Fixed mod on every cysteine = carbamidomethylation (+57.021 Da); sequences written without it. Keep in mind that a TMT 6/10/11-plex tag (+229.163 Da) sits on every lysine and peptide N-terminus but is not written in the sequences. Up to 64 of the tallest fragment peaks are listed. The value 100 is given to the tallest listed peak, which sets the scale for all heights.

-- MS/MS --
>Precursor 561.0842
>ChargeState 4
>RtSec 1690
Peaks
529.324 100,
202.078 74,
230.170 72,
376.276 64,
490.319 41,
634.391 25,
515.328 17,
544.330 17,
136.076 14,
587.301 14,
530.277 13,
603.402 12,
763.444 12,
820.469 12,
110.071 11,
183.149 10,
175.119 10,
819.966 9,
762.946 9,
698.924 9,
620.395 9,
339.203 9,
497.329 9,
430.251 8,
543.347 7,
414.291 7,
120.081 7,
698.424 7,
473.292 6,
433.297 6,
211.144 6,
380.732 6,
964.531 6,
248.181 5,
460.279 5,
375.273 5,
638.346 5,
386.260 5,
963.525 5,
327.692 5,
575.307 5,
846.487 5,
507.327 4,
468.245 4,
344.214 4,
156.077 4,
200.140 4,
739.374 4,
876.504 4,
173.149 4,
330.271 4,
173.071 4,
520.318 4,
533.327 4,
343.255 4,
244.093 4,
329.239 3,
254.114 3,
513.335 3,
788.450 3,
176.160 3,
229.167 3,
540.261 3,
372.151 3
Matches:
* NADGIKPIQENLNK [99%]
Explained intensity: 60%; Backbone bonds with an ion: 10 of 13; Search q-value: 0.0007; Source protein: M13 family peptidase (EU348_16580, A0A411DQR6); Position in protein: 123-136; Measured neutral mass: 2240.308 Da; Stretches of unproven order: A2-D3, I5-K6, P7-I8
Fragment assignments: 183.149 -> int(PI-CO), 211.144 -> int(PI), 230.170 -> tag ion, 244.093 -> int(EN), 339.203 -> int(PIQ), 344.214 -> b1, 372.151 -> int(QEN), 376.276 -> y1, 468.245 -> int(PIQE), 473.292 -> y2-NH3, 490.319 -> y2, 520.318 -> b6-H2O 2+, 529.324 -> b6 2+, 530.277 -> b3, 587.301 -> b4, 603.402 -> y3, 634.391 -> b8 2+, 698.424 -> b9 2+, 698.924 -> b9 2+ isotope, 762.946 -> b10 2+, 763.444 -> b10 2+ isotope, 819.966 -> b11 2+, 820.469 -> b11 2+ isotope, 846.487 -> y5, 876.504 -> b12 2+

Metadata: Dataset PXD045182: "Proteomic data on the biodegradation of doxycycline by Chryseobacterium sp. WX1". The sample under study is from Chryseobacterium sp. P567. Sample conditions: strain: WX1; material: cells; time: 24 h; medium: doxycycline degradation medium. The proteins underwent trypsin digestion. Spectra from Orbitrap Exploris 480, fragmentation method HCD.